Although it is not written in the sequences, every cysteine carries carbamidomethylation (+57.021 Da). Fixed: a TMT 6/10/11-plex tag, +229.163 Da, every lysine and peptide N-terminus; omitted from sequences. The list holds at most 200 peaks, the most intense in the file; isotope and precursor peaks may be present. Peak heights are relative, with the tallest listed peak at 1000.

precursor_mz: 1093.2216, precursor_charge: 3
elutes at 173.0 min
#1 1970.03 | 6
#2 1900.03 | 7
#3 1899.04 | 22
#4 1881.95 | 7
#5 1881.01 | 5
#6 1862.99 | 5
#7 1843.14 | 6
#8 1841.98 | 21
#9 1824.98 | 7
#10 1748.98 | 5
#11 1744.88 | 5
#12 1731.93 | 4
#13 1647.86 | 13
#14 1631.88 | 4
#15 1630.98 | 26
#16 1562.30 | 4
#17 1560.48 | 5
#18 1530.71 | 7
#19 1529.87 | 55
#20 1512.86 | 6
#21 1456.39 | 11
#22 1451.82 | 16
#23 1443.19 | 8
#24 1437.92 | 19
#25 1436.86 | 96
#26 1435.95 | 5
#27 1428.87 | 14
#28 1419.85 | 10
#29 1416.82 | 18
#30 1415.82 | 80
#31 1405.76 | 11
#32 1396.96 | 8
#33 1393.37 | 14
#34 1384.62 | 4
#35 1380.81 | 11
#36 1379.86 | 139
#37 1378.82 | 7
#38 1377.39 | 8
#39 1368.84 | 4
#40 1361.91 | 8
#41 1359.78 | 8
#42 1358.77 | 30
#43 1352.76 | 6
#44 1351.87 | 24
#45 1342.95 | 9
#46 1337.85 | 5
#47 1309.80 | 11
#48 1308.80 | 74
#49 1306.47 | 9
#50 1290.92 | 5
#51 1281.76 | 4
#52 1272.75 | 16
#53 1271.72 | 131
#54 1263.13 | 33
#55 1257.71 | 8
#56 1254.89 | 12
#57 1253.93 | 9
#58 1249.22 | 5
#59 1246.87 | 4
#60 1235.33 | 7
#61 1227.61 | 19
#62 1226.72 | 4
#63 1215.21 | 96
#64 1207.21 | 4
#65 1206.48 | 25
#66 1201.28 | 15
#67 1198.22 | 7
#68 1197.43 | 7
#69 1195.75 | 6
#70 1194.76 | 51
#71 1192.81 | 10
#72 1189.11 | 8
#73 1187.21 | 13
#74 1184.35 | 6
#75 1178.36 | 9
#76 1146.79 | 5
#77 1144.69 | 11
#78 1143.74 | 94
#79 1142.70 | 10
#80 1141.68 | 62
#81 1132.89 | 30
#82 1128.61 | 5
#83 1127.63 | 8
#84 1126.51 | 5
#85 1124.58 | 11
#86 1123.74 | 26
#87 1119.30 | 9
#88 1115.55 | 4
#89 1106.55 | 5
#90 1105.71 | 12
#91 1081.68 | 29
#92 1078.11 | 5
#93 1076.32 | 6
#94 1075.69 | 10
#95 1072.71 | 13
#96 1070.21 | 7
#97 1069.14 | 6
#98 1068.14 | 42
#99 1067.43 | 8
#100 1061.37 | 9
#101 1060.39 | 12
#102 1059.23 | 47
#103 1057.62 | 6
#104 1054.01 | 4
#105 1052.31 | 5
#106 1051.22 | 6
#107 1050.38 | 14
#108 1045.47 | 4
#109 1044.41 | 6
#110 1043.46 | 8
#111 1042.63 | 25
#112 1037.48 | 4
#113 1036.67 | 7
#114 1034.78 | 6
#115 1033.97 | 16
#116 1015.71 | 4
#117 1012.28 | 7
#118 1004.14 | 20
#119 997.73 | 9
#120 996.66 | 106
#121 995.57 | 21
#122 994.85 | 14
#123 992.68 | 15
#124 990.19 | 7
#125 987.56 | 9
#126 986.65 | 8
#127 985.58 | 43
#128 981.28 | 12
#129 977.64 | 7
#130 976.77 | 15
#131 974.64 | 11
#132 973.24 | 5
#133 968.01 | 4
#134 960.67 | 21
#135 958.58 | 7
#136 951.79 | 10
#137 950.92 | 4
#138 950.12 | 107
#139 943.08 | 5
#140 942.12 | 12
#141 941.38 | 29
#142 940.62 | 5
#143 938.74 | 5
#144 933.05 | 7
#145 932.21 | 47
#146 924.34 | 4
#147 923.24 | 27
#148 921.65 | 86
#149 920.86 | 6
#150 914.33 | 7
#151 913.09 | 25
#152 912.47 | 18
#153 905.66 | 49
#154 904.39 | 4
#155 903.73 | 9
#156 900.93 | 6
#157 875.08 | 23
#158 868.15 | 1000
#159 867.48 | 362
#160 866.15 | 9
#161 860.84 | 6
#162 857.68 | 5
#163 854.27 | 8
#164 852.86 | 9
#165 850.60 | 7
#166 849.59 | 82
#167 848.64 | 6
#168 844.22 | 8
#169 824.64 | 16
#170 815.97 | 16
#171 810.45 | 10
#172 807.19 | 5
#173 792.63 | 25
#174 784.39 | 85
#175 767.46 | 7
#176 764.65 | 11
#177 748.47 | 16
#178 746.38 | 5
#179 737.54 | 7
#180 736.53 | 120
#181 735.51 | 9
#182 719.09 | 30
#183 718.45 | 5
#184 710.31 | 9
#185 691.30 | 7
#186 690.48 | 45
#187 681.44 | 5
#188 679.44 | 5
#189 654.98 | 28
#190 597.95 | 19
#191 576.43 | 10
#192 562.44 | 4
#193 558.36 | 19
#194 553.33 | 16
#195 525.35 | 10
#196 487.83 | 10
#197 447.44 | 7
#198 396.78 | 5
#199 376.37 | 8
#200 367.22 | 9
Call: HTGPGILSMANAGPNTNGSQFFICT[Formyl]AK (fairly confident)
PTMs: formylation on T25
Mass error: +0.1 ppm
Share of listed intensity explained: 44%
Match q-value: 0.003
Protein's organism: Homo sapiens
Neutral mass: 3276.643 Da
Order taken from the database: H1-I6, S8-M9, P14-N15, C24-K27
Peak labels:
mz,ion
736.53,y4
849.59,y5
996.66,y6
1143.74,y7
1358.77,y9
1415.82,y10
1529.87,y11
1630.98,y12
1841.98,y14
921.65,y14^2+
1899.04,y15
950.12,y15^2+
985.58,y16^2+
1042.63,y17^2+
792.63,b6
905.66,b7
1123.74,b9
1194.76,b10
1308.80,b11
654.98,b11^2+
1379.86,b12
690.48,b12^2+
1436.86,b13
719.09,b13^2+
875.08,b16^2+
932.21,b17^2+
960.67,b18^2+
1004.14,b19^2+
1068.14,b20^2+
1141.68,b21^2+
1215.21,b22^2+
923.24,b17-18^2+
1059.23,b20-18^2+
1132.89,b21-18^2+
1271.72,y8 or b23^2+
737.54,y4 isotope
850.60,y5 isotope
997.73,y6 isotope
1124.58,b9 isotope
1144.69,y7 isotope
1195.75,b10 isotope
1309.80,b11 isotope
1359.78,y9 isotope
1380.81,b12 isotope
1416.82,y10 isotope
1437.92,b13 isotope
1530.71,y11 isotope
1631.88,y12 isotope
1843.14,y14 isotope
1900.03,y15 isotope

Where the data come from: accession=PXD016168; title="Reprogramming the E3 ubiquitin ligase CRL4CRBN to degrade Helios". The origin of the sample is Homo sapiens. Conditions of this sample: run type: fraction series; strain: Jurkat; material: cells; health: T-cell acute lymphoblastic leukemia cell line; time: 4 hours; tmt channels: vehicle (DMSO) x3, ALV1 1 µM, ALV2 1 µM; fraction: 17. Protease: trypsin. Peptides were fragmented with CID and the spectra were recorded on Orbitrap Fusion Lumos. Fragment tolerance: 0.5 m/z.